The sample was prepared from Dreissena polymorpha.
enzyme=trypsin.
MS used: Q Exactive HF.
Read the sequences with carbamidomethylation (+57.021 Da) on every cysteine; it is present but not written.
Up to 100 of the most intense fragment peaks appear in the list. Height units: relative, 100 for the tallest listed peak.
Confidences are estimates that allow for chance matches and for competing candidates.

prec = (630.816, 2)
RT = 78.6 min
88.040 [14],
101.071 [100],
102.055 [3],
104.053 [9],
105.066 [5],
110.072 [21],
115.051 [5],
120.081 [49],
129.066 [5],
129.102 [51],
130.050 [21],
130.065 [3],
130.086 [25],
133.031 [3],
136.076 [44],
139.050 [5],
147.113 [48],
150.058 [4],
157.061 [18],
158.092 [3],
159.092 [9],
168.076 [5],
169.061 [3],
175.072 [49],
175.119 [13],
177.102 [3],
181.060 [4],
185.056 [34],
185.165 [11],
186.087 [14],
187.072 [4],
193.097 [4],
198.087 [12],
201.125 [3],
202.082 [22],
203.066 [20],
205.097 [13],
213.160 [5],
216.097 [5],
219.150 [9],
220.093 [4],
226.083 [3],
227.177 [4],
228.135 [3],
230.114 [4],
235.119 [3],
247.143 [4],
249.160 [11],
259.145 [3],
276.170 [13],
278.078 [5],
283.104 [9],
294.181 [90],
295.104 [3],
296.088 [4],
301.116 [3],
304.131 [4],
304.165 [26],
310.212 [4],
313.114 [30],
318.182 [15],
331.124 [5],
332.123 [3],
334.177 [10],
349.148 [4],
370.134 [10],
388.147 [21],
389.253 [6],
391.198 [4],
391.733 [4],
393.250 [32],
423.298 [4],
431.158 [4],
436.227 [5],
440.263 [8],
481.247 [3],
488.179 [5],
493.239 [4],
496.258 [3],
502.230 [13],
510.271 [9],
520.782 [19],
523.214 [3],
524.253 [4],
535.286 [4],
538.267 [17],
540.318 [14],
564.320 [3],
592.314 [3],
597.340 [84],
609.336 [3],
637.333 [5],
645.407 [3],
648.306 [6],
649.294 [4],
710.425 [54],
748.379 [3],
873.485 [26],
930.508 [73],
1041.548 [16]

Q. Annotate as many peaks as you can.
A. y1 +K 147.113, y2 +F 294.181, y3 +V 393.250, y4 +F 540.318, y5 +G 597.340, y6 +I 710.425, y7 +Y 873.485, y8 +G 930.508, b2 +DS 203.066, b3 +Q 331.124, b4 +G 388.147, y1-H2O 129.102, y1-NH3 130.086, y2-H2O 276.170, y9-NH3 1041.548, b2-H2O 185.056, b3-H2O 313.114, b4-H2O 370.134, a1 88.040, a2 175.072, int QG-CO 158.092, int GF-CO 177.102, int QG 186.087, int SQ-H2O 198.087, int GF 205.097, int SQ 216.097, int FV-CO 219.150, int FV 247.143, int GFV 304.165, int IGF 318.182, int GYI 334.177, int QGY 349.148, int GYIG 391.198, int YIGF 481.247, imm. Q 101.071, imm. F 120.081, imm. Y 136.076

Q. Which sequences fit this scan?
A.
#1 DSQGYIGFVFK (secure)

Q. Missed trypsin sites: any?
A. Zero.

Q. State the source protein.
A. PDZ domain-containing protein (DPMN_083918, A0A9D3Y9V6), residues 204 to 214.

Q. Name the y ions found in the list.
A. y1, y2, y3, y4, y5, y6, y7 and y8.